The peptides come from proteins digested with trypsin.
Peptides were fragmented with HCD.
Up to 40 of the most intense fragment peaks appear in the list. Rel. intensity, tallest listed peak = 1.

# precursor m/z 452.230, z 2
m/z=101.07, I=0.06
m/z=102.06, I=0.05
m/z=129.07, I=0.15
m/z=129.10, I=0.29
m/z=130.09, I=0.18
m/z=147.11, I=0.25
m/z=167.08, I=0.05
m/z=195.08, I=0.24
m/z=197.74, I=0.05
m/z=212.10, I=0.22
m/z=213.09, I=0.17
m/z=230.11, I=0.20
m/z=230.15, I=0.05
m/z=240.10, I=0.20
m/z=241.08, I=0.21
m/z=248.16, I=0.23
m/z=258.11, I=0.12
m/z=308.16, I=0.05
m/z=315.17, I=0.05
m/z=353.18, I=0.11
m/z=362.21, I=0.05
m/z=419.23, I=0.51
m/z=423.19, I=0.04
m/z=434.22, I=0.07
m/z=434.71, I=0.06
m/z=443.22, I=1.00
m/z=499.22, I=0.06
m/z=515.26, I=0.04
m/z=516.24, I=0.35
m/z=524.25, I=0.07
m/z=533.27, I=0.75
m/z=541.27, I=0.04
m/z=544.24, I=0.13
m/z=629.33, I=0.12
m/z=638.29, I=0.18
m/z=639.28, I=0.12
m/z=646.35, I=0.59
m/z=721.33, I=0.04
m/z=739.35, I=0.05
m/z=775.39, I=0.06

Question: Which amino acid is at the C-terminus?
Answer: Lysine, written K.

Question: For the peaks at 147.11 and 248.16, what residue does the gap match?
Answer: Between the peaks lies a gap of 101.05, matching threonine (T), for which the residue mass is 101.05.

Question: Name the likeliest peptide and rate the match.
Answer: QELNGNTK
Probability: 99%
Lower-ranked matches: nothing close

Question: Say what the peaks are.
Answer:
- y(1), 147.11
- y(2), 248.16
- y(3), 362.21
- y(4), 419.23
- y(5), 533.27
- y(6), 646.35
- y(7), 775.39
- b(2), 258.11
- y(1)-18, 129.10
- y(1)-17, 130.09
- y(2)-18, 230.15
- y(5)-18, 515.26
- y(5)-17, 516.24
- y(6)-17, 629.33
- y(6)-17^2, 315.17
- b(2)-18, 240.10
- b(2)-17, 241.08
- b(3)-18, 353.18
- b(5)-18, 524.25
- b(6)-18, 638.29
- b(7)-18, 739.35
- a(1), 101.07
- a(2), 230.11
- prec-18^2, 443.22
- imm. E, 102.06

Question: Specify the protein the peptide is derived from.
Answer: Apolipoprotein B-100 (APOB, P04114), residues 3442 to 3449.